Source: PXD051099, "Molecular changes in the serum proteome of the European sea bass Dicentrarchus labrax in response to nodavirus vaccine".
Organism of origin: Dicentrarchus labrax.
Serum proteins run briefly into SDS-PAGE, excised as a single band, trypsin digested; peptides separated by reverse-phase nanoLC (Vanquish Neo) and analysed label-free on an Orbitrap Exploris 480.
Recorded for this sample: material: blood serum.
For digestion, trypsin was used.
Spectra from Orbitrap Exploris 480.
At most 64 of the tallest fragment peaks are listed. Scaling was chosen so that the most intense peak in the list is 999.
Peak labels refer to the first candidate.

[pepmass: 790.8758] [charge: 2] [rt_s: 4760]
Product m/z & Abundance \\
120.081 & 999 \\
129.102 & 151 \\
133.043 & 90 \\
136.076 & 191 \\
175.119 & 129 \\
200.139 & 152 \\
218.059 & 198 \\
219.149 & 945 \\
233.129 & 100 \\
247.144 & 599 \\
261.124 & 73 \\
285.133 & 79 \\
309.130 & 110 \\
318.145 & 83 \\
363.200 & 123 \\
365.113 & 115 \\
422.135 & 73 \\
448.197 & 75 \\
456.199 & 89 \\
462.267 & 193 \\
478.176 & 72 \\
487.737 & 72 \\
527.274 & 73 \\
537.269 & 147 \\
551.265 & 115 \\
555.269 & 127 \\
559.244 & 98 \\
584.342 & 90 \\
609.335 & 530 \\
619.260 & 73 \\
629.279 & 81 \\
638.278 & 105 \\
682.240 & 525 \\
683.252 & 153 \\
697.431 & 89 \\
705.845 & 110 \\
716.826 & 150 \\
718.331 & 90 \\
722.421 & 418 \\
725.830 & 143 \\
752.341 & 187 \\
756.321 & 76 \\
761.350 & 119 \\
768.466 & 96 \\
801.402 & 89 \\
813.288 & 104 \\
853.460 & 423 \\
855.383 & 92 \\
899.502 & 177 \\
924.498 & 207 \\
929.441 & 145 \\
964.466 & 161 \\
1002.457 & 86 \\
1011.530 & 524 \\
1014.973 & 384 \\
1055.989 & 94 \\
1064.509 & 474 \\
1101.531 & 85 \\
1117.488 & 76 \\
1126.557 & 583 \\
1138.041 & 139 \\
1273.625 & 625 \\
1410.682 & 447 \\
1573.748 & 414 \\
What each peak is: imm(C(cam)) 133.043; imm(Y) 136.076; a2 200.139; y3 365.113; y4 422.135; b5 584.342; y6 682.240; b6 697.431; b7 768.466; y7 813.288; b8 899.502
Plausible peptides: {"NLDKLLAMPYGC(cam)GE": "70%", "another sequence or form": "30%"}